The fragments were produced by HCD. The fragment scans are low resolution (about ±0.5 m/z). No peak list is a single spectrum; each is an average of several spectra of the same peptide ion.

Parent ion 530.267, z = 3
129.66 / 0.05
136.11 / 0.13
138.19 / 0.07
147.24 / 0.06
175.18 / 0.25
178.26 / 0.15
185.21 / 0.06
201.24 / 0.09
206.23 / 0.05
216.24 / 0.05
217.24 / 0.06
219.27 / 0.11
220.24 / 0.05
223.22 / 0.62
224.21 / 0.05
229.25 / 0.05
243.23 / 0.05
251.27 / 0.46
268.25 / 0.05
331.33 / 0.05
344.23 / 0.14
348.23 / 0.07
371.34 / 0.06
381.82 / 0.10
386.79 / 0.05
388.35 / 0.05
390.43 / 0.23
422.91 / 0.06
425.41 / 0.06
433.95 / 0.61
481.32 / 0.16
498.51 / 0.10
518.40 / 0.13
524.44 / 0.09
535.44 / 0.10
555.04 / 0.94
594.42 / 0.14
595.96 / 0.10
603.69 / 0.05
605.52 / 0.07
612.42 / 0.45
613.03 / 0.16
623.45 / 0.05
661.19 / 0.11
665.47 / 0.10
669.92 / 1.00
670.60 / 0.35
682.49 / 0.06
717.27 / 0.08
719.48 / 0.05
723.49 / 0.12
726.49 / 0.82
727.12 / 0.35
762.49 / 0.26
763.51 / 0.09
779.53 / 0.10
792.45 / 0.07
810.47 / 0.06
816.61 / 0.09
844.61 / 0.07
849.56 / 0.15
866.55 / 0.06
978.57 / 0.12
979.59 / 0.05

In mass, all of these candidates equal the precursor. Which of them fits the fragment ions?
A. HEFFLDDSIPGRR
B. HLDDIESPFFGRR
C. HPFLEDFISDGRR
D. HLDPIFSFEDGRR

B (HLDDIESPFFGRR). The counts of b and y ions that match are 5 for A, 20 for B, 6 for C and 13 for D.

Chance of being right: 99%
Annotation: 175.18 y1, 331.33 y2, 388.35 y3, 535.44 y4, 268.25 y4^2+, 682.49 y5, 779.53 y6, 390.43 y6^2+, 866.55 y7, 433.95 y7^2+, 498.51 y8^2+, 555.04 y9^2+, 612.42 y10^2+, 669.92 y11^2+, 726.49 y12^2+, 251.27 b2, 481.32 b4, 594.42 b5, 723.49 b6, 810.47 b7, 371.34 y3-17, 518.40 y4-17, 665.47 y5-17, 762.49 y6-17, 849.56 y7-17, 978.57 y8-17, 348.23 b3-18, 792.45 b7-18, 223.22 a2, 524.44 prec-18^3+, 763.51 y6-17 isotope, 979.59 y8-17 isotope